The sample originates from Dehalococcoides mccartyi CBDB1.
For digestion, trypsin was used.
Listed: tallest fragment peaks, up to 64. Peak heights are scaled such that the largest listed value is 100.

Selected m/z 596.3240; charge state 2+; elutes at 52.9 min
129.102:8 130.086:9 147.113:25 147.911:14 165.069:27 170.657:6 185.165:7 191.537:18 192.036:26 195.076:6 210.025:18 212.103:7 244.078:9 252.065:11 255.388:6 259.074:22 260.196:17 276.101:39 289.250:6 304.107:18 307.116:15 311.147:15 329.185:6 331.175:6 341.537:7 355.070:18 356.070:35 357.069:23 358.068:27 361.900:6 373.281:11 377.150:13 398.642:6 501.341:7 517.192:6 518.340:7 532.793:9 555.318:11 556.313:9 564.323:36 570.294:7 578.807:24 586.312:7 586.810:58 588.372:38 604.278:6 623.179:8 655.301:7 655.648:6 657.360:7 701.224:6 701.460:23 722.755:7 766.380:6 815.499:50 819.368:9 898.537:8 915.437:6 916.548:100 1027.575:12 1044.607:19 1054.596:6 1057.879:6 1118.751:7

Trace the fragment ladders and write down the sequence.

The 2+ precursor at m/z 596.3240 corresponds to a neutral mass of 1190.633 Da.

y series read C-terminus first; origin at water plus a proton (19.018):
y1 147.113: +128.095 = K
y2 260.196: +113.083 = L/I
y3 373.281: +113.085 = L/I
y4 501.341: +128.060 = Q
y5 588.372: +87.031 = S
y6 701.460: +113.088 = L/I
y7 815.499: +114.039 = N
y8 916.548: +101.049 = T
y9 1044.607: +128.059 = Q
Interval from the last y ion to the full peptide (MH+): 147.03 = M(+15.99)

Reading the b ions from the N-terminus, with a proton (1.007) as the start:
b2 276.101: +275.094 = possibly M(+15.99) + Q
b3 377.150: +101.049 = T
b5 604.278: +227.128 = possibly A + R, or L/I + N, or Q + V
b7 819.368: +215.090 = possibly N + T, or Q + S
MH+ less water exceeds the last b ion by 354.26, corresponding to a stretch that the mass alone does not identify

The matched sequence, M(ox)QTNLSQLIK, has a theoretical mass of 1190.633 Da. Note that the steps do not separate L from I.

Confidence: near certain, 99%
Marked peaks: y1 (147.113) | y2 (260.196) | y3 (373.281) | y4 (501.341) | y5 (588.372) | y6 (701.460) | y7 (815.499) | y8 (916.548) | y9 (1044.607) | b2 (276.101) | b3 (377.150) | b5 (604.278) | b7 (819.368) | y1-H2O (129.102) | y1-NH3 (130.086) | y8-H2O (898.537) | y9-NH3 (1027.575) | b2-CH4SO (212.103) | b2-NH3 (259.074) | precursor-CH4SO(2+) (564.323) | internal-TNL (329.185)